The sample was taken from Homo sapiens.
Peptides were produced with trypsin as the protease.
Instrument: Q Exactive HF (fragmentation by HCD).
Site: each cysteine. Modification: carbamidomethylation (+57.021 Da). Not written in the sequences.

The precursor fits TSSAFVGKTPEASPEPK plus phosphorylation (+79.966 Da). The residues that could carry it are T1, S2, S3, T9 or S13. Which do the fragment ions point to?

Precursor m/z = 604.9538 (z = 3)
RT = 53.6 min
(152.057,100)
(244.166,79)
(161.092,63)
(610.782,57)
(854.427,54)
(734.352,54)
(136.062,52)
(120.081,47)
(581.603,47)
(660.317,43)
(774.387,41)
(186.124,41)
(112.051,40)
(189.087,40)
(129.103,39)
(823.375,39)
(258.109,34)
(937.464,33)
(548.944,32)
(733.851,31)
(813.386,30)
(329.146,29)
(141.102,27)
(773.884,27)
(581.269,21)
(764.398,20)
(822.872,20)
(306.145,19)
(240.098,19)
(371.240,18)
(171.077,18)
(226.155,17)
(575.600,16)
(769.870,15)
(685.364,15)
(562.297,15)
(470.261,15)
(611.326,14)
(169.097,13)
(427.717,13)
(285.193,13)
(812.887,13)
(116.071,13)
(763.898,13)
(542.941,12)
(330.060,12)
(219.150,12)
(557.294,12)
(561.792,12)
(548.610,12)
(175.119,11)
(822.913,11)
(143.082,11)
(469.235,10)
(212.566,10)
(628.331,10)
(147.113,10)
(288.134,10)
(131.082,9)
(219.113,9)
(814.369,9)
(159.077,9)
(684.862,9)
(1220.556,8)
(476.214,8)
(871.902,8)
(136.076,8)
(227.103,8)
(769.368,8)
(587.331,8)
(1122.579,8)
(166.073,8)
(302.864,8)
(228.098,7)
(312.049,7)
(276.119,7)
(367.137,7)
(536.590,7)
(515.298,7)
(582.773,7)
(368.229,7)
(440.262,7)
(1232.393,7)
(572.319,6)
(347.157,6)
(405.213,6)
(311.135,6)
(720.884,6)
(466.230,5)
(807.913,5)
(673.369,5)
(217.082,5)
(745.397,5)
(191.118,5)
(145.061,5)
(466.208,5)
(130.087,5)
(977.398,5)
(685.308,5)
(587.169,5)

Localization to T9 is in line with y8(2+) at 427.717, y5 at 557.294 and y8 at 854.427; localization to S13 is not. With the modification on T9 there is a fit to y11(2+) at 610.782, y12(2+) at 660.317 and y13(2+) at 733.851; with it on S3 there is not. Evidence: b2 at 189.087, y11(2+) at 610.782 and y12(2+) at 660.317. Fits T9. Does not fit S2. T9 bears the modification, and the peptide is TSSAFVGKT[Phospho]PEASPEPK.

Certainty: 0.99
Annotated peaks:
120.081 → immonium F
129.103 → y1-H2O
130.087 → y1-NH3
147.113 → y1
161.092 → a2
171.077 → b2-H2O
189.087 → b2
226.155 → y2-H2O
244.166 → y2
258.109 → b3-H2O
276.119 → b3
285.193 → internal VGK
288.134 → internal SAF-H2O
306.145 → internal SAF
329.146 → b4-H2O
347.157 → b4
367.137 → internal GKT[Phospho]
405.213 → internal SAFV
427.717 → y8(2+)
466.208 → internal VGKT[Phospho]
469.235 → y9-H3PO4(2+)
470.261 → y4
476.214 → b5-H2O
557.294 → y5
561.792 → y11-H3PO4(2+)
562.297 → y11-H3PO4(2+) isotope
610.782 → y11(2+)
611.326 → y12-H3PO4(2+)
628.331 → y6
660.317 → y12(2+)
684.862 → y13-H3PO4(2+)
733.851 → y13(2+)
734.352 → y13(2+) isotope
763.898 → y15-H3PO4(2+)
764.398 → y15-H3PO4(2+) isotope
769.368 → y14(2+)
812.887 → y15(2+)
854.427 → y8
937.464 → y9-H3PO4
1122.579 → y11-H3PO4
1220.556 → y11